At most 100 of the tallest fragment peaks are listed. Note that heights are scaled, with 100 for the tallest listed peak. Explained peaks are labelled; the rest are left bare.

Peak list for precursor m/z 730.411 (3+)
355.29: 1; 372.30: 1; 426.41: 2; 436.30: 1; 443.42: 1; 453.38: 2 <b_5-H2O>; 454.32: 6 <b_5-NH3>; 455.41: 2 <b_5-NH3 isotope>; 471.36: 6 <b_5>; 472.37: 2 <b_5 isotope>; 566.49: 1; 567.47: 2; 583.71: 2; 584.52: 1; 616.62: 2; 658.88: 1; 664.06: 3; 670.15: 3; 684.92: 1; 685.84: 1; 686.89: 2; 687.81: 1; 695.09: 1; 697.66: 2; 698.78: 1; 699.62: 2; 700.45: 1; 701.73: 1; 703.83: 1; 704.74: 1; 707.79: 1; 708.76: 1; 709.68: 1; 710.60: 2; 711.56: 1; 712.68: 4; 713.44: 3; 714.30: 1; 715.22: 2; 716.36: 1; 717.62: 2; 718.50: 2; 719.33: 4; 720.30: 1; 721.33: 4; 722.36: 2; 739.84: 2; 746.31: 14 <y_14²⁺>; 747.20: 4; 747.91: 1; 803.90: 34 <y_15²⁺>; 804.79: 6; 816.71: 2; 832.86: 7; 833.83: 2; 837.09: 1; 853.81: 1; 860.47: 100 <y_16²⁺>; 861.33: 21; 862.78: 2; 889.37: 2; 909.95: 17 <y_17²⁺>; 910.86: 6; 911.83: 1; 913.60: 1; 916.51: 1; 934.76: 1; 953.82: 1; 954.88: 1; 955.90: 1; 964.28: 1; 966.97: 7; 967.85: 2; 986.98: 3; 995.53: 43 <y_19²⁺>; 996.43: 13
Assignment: SLGNVIDPLDVIHGITLDGLK, probability 99%
PTMs: none
Share of listed intensity explained: 58%
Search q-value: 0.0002
Order not fixed by the main ion series: S1-L2, G3-N4, P8-K21

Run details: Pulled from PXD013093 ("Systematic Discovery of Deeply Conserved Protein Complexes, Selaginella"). The sample was sourced from Selaginella moellendorffii. Sample details: run type: fraction series; material: green tissue; extract: native protein extract, size exclusion chromatography; fraction: SEC fraction 23. Digest: trypsin. MS instrument: Orbitrap Fusion Lumos. Fragments were measured at unit resolution, so match them within 0.5 m/z.